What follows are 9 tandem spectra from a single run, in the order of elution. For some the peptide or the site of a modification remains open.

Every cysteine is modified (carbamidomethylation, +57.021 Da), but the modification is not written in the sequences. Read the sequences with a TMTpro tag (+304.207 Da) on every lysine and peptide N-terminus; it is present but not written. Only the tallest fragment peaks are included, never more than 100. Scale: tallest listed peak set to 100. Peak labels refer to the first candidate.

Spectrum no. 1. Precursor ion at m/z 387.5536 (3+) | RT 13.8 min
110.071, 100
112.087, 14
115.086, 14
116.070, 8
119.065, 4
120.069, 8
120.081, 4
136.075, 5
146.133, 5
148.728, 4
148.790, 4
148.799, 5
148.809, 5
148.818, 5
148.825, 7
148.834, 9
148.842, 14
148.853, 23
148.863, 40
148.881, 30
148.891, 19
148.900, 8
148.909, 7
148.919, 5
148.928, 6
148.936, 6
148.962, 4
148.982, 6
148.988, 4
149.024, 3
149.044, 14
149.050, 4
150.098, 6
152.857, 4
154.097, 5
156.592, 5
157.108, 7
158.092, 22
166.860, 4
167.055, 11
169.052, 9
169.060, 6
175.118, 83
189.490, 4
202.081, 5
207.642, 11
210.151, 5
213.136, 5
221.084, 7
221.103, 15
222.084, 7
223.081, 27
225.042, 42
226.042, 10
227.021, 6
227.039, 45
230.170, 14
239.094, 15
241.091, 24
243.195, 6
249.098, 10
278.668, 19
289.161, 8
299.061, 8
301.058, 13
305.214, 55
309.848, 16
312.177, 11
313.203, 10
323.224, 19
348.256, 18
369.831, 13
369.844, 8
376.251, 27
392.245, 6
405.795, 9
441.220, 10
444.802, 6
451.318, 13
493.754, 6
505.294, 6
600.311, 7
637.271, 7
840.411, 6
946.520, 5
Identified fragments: -
Proposed peptide: no peptide assigned
Neutral mass: 1159.639 Da

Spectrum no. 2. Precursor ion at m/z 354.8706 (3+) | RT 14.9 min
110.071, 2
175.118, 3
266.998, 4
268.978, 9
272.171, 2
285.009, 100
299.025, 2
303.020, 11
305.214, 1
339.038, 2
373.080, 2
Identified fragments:
175.12	y1
272.17	y2
305.21	tag ion
Proposed peptide: GSADRPR
Certainty: 70%
Neutral mass: 1061.590 Da

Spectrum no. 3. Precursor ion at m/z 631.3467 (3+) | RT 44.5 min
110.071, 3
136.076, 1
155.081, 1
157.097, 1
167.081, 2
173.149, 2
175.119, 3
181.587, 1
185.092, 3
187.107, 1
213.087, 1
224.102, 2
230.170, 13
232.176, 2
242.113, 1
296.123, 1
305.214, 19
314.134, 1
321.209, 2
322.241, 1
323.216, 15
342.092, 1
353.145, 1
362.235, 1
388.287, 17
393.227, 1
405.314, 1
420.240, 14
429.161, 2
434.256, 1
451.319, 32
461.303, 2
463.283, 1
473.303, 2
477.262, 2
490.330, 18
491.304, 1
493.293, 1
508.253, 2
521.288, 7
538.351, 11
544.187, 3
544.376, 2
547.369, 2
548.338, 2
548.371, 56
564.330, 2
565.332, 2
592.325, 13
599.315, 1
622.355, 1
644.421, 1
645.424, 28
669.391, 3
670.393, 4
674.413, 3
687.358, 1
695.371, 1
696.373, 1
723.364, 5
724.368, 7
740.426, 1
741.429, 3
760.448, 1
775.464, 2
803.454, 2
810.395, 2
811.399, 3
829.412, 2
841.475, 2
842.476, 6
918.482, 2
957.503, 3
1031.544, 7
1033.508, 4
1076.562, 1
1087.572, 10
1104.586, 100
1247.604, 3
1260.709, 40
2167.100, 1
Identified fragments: -
Proposed peptide: no peptide assigned
Neutral mass: 1891.018 Da

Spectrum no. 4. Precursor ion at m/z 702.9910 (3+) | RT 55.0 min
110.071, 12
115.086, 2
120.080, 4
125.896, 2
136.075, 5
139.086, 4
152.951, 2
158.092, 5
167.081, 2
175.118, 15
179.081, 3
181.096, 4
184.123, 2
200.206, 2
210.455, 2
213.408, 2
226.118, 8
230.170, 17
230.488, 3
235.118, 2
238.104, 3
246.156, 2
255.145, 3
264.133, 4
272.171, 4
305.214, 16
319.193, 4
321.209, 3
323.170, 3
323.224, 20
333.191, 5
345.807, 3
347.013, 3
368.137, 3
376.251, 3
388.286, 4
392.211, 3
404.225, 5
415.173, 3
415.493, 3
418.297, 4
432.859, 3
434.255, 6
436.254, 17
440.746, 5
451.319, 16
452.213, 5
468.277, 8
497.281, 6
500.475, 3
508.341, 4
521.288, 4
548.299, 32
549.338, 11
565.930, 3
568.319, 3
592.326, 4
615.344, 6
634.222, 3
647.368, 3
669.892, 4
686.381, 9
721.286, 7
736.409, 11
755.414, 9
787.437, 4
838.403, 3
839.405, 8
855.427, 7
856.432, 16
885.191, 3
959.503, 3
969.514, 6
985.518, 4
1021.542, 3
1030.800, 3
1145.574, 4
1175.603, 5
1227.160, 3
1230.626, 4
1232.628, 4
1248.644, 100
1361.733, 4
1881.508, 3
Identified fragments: -
Proposed peptide: unidentified
Neutral mass: 2105.951 Da

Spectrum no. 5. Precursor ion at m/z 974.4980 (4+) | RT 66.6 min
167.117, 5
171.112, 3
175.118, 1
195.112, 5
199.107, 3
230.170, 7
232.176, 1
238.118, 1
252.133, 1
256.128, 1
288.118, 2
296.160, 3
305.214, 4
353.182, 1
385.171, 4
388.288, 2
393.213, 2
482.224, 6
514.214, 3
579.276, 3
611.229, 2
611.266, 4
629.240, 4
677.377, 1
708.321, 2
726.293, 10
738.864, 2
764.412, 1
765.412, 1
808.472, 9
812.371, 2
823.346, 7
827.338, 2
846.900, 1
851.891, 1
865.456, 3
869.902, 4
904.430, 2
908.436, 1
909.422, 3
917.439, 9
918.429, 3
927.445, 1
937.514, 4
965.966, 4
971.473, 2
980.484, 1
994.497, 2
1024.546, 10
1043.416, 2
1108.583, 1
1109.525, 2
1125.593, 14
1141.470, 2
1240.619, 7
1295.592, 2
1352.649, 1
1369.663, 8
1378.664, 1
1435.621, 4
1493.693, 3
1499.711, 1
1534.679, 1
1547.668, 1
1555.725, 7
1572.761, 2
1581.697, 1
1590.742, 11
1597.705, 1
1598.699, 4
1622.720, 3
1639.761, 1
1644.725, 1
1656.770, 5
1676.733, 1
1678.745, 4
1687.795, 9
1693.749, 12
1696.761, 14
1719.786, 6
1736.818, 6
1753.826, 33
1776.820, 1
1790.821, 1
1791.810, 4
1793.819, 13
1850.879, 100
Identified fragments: -
Proposed peptide: unidentified
Neutral mass: 3893.963 Da

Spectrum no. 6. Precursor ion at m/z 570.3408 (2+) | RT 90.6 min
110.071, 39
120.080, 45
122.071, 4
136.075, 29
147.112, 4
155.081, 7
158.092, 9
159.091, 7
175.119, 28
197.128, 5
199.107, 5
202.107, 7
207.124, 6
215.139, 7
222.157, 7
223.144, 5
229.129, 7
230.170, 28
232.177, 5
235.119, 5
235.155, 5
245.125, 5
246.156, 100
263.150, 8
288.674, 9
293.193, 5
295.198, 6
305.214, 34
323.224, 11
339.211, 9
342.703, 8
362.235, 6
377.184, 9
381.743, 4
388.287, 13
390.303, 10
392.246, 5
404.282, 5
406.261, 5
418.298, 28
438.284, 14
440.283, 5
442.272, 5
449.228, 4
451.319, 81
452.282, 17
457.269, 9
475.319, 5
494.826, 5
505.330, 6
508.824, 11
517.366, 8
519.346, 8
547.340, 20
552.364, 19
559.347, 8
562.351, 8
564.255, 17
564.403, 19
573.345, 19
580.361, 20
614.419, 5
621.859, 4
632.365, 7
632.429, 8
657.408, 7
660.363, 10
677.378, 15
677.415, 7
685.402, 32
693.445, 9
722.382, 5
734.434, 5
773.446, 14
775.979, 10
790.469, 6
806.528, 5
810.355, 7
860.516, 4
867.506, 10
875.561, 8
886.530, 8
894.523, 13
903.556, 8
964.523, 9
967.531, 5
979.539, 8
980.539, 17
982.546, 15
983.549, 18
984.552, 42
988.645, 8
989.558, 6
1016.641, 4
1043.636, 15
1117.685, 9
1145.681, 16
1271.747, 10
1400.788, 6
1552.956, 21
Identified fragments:
120.08	imm. F
158.09	y1-NH3
175.12	y1
229.13	y2-NH3
246.16	y2
305.21	tag ion
390.30	a1
418.30	b1
519.35	b2
614.42	b3-H2O
632.43	b3
722.38	y6
894.52	b5
Proposed peptide: LTIFDAR
Certainty: 25%
Neutral mass: 1138.667 Da

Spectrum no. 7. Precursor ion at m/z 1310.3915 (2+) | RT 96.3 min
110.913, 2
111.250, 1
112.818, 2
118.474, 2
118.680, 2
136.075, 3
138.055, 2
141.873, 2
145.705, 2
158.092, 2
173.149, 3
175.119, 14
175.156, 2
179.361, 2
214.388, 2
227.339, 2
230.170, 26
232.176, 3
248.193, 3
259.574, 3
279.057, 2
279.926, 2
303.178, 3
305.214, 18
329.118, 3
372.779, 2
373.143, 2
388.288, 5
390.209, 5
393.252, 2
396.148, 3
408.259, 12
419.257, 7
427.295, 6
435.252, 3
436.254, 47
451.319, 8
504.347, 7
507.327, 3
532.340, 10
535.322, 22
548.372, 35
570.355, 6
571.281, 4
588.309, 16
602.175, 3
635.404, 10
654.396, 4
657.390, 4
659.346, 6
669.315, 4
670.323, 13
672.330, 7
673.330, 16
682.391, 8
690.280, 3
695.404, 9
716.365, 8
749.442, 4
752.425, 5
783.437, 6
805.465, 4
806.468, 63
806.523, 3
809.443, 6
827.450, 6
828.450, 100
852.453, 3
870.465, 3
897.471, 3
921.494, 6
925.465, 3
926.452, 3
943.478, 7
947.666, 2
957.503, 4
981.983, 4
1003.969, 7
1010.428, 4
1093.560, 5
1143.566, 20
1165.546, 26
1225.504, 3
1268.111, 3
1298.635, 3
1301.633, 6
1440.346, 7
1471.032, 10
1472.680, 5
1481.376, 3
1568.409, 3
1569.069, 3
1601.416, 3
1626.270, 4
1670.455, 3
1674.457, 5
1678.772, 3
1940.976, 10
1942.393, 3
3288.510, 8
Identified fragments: -
Proposed peptide: not identified
Neutral mass: 2618.768 Da

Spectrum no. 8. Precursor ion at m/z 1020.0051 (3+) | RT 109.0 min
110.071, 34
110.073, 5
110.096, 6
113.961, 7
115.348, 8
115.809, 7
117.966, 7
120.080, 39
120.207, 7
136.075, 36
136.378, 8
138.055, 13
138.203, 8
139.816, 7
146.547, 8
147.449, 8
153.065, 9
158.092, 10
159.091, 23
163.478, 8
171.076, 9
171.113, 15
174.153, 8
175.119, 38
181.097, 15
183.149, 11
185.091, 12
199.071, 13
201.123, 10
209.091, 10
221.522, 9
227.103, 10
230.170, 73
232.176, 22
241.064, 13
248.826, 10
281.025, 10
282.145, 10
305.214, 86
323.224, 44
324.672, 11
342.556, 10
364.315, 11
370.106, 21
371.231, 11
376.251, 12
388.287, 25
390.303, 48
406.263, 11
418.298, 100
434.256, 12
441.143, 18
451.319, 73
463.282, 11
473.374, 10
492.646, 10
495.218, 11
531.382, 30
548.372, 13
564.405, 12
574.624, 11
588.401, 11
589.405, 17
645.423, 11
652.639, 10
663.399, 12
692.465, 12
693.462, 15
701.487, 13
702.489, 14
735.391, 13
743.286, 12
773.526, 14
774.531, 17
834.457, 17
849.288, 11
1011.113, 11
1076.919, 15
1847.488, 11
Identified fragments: -
Proposed peptide: not identified
Neutral mass: 3056.993 Da

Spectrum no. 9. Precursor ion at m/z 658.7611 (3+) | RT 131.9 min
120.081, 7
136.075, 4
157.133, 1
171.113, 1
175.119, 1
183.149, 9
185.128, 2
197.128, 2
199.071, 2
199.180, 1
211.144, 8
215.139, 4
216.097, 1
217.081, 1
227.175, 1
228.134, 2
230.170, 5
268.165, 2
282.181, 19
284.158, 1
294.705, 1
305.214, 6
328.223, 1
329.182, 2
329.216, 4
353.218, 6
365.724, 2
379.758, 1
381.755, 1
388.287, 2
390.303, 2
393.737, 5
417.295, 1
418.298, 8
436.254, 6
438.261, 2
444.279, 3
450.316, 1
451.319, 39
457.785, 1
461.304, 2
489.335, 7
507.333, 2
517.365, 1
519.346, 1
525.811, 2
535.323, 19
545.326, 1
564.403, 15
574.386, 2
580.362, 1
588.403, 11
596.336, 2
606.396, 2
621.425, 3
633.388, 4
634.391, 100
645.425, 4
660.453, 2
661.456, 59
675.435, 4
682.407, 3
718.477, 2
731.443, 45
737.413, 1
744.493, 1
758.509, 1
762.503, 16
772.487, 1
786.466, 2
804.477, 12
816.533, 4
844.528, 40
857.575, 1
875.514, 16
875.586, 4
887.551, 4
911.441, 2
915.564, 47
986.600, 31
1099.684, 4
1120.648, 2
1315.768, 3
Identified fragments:
305.21	tag ion
379.76	y4 2+
390.30	a1
418.30	b1
451.32	y1
564.40	y2
588.40	b3
661.46	y3
758.51	y4
Proposed peptide: ILGLLAAM[+15.9949]LPPIK
Certainty: 55%
Neutral mass: 1973.261 Da

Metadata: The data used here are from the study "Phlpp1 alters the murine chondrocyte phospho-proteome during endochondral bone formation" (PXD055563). This sample is of Mus musculus origin. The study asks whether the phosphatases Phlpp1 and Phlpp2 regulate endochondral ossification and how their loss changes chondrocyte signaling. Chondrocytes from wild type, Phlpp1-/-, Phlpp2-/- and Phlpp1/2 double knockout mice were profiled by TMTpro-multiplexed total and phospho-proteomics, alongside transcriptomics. The proteins underwent trypsin digestion. Instrument used: Orbitrap Fusion Lumos.